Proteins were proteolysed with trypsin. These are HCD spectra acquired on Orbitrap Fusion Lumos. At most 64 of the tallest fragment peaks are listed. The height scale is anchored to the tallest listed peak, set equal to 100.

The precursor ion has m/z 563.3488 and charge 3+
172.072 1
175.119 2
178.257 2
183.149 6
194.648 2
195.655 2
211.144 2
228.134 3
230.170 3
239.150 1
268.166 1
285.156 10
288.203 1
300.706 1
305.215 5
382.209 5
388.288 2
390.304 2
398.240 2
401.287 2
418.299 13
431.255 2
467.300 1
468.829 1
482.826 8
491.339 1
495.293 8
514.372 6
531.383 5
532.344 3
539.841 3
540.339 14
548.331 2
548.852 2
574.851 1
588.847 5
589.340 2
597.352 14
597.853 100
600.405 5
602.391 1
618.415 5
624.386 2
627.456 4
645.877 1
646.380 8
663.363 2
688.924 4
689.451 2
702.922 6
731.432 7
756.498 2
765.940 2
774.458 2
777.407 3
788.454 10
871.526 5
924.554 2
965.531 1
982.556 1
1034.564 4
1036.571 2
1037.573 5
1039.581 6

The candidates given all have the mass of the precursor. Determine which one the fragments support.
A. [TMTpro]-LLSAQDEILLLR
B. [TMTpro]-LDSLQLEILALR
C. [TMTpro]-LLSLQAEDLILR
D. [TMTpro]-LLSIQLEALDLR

A. The b and y ions that match come to 11 for A, 3 for B, 7 for C and 5 for D.

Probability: 0.99
Fragment matches: 175.12 y1; 288.20 y2; 401.29 y3; 514.37 y4; 627.46 y5; 756.50 y6; 871.53 y7; 418.30 b1; 531.38 b2; 618.42 b3; 689.45 b4; 982.56 y8-NH3; 600.41 b3-H2O; 390.30 a1; 305.22 whole tag